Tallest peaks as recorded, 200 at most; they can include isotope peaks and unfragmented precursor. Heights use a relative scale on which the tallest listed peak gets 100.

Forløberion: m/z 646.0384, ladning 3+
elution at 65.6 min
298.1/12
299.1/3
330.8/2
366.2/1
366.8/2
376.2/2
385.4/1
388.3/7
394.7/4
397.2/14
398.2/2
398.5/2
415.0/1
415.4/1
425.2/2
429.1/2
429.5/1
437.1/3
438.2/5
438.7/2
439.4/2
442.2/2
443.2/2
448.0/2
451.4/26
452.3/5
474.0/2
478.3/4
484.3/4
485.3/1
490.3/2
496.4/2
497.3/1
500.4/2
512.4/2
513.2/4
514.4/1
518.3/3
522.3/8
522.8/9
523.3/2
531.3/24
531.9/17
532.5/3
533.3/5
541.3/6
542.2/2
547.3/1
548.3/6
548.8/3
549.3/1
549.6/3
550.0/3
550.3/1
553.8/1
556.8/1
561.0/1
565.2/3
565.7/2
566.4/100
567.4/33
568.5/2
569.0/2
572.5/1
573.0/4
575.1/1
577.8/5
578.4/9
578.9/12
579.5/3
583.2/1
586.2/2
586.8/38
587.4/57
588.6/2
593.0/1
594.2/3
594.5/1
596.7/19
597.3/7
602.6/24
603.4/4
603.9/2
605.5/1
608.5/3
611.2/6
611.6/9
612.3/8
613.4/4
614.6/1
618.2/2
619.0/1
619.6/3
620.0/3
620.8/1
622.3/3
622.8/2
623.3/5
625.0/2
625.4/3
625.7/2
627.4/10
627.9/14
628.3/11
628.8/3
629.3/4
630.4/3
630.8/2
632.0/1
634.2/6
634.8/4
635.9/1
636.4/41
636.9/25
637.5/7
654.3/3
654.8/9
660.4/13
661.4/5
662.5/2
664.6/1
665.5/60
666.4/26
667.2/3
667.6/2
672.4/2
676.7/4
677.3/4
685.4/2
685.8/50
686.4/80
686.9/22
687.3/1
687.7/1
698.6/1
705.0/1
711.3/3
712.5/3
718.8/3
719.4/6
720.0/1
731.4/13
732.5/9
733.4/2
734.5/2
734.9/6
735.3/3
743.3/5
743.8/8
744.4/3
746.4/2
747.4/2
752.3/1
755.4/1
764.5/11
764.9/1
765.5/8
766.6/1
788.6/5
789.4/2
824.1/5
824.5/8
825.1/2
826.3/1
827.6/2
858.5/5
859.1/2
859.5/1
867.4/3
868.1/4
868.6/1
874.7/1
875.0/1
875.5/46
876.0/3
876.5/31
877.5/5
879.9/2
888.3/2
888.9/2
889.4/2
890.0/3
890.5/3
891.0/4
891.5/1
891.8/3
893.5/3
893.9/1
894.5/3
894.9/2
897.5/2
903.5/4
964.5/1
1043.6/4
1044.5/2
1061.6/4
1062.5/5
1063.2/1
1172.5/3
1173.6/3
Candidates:
  [+304.2071]-ANGLAGSPAEVVDK[+304.2071] (confidence 99%)
Formula: C72[13C]14H144N18[15N]4O27
Calculated mass: 1935.0922 Da
Explained intensity: 41%
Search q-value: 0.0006
Stretches of unproven order: N2-L4, G6-S7, P8-A9
Matched peaks: 451.4 [y1 +K[+304.2071]], 566.4 [y2 +D], 665.5 [y3 +V], 764.5 [y4 +V], 893.5 [y5 +E], 1061.6 [y7 +PA], 531.3 [y7²⁺], 376.2 [b1 +[+304.2071]-A], 660.4 [b4 +NGL], 731.4 [b5 +A], 875.5 [b7 +GS], 522.3 [b9²⁺ +PA], 586.8 [b10²⁺ +E], 636.4 [b11²⁺ +V], 686.4 [b12²⁺ +V], 627.4 [b11-H2O²⁺], 452.3 [y1 M+1], 567.4 [y2 M+1], 661.4 [b4 M+1], 666.4 [y3 M+1]

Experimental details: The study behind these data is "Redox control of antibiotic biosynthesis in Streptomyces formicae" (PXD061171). The biological material was derived from Streptomyces formicae. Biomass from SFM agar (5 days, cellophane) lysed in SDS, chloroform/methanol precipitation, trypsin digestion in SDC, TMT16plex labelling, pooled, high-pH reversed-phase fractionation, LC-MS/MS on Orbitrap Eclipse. Sample details: material: whole-cell biomass; medium: SFM agar; time: 5 days growth. The digestion used trypsin. These are CID spectra acquired on Orbitrap Eclipse. MS2 resolution: low (0.5 m/z tolerance).